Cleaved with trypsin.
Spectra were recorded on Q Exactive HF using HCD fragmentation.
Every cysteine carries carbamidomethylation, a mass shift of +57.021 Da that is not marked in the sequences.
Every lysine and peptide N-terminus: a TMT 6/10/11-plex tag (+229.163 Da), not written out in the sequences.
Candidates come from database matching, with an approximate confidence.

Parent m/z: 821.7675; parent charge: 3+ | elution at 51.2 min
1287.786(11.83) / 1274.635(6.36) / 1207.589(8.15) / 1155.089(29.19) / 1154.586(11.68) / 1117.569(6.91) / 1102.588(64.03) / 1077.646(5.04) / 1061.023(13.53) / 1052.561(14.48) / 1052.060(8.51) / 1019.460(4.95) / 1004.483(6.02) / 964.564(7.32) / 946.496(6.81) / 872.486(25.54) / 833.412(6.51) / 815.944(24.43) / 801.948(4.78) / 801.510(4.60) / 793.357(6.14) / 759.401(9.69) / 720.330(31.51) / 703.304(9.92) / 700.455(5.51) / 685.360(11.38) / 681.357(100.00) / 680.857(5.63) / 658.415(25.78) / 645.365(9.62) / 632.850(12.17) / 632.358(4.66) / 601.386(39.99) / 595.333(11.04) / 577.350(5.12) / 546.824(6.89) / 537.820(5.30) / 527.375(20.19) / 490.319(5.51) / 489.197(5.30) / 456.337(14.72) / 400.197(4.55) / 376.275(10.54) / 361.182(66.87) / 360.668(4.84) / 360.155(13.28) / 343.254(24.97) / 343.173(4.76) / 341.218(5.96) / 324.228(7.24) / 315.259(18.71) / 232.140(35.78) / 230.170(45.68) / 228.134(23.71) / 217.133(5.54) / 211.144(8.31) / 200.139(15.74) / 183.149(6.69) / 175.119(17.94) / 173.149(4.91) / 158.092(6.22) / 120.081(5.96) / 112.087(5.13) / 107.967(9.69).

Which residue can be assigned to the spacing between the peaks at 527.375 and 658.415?
Gap: 131.040 | Match: methionine (M) | Residue mass: 131.040

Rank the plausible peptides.
ILAMPYRDGN(+0.98)GVLIPFDEGR (0.99)

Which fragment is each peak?
681.357 = b(10) 2+, 361.182 = y(3), 1102.588 = y(10), 230.170 = intact tag, 232.140 = y(2), 720.330 = y(6), 658.415 = b(4), 872.486 = b(14) 2+, 343.254 = b(1), 815.944 = b(13) 2+, 527.375 = b(3), 315.259 = a(1), 175.119 = y(1), 456.337 = b(2), 1052.561 = b(17) 2+ iso1, 1061.023 = y(19) 2+, 360.155 = internal PFD, 595.333 = b(8) 2+, 703.304 = y(6)-NH3, 759.401 = b(12) 2+, 1052.060 = b(17) 2+, 211.144 = internal IP, 324.228 = internal LIP, 946.496 = y(8), 183.149 = internal IP-CO, 833.412 = y(7), 1274.635 = y(12), 158.092 = y(1)-NH3, 1004.483 = y(18) 2+, 120.081 = Imm-F, 489.197 = internal PFDE, 537.820 = b(7) 2+, 112.087 = Imm-R-NH3, 360.668 = y(6) 2+, 343.173 = y(3)-H2O

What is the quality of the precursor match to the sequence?
Calculated m/z 821.7683 implies an error of -1.0 ppm.

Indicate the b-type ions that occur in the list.
b1, b2, b3, b4, b7, b8, b10, b12, b13, b14 and b17.

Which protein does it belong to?
Cryptocyanin (A0A0A6ZD98), residues 506 to 525.

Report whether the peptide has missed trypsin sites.
missed=1; after R7.